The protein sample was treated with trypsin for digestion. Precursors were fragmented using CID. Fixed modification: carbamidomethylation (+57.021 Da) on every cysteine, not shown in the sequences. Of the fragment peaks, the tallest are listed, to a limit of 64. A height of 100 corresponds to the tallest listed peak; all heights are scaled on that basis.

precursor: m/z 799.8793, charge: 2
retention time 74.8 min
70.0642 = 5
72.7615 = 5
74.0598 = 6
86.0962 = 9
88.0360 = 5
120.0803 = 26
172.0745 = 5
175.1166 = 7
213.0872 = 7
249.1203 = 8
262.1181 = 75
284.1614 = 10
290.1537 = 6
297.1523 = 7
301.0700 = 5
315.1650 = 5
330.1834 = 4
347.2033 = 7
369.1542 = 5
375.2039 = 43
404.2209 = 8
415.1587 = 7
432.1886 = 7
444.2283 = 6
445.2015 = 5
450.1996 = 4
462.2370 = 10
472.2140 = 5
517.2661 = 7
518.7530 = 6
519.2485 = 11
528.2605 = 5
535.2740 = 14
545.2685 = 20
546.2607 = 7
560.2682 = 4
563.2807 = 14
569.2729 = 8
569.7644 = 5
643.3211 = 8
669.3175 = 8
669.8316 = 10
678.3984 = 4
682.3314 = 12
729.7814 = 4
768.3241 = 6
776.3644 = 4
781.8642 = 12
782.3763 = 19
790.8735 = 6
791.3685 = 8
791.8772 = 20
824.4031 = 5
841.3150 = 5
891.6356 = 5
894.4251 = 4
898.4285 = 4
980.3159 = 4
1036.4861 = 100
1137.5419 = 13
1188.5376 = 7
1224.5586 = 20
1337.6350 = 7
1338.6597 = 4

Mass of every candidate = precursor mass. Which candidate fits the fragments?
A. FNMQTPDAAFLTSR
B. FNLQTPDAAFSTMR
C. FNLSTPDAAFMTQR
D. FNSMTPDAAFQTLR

C (FNLSTPDAAFMTQR).

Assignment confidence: highly likely, 90%
Annotation: 1036.4861 (y9), 262.1181 (b2), 375.2039 (b3), 120.0803 (imm(F)), 545.2685 (b5-18), 1224.5586 (y11), 535.2740 (y4), 563.2807 (b5), 1137.5419 (y10), 682.3314 (y5), 462.2370 (b4), 86.0962 (imm(L/I)), 791.3685 (p-17^2), 669.3175 (y12^2), 404.2209 (y3), 569.2729 (y10^2), 643.3211 (b6-17), 546.2607 (b5-17), 297.1523 (internal-NLS-18), 347.2033 (a3), 1337.6350 (y12), 213.0872 (internal-PD), 175.1166 (y1), 790.8735 (p-18^2), 74.0598 (imm(T)), 444.2283 (b4-18), 518.7530 (y9^2), 824.4031 (y7), 70.0642 (imm(P)), 445.2015 (b4-17), 315.1650 (internal-NLS), 560.2682 (y10-18^2)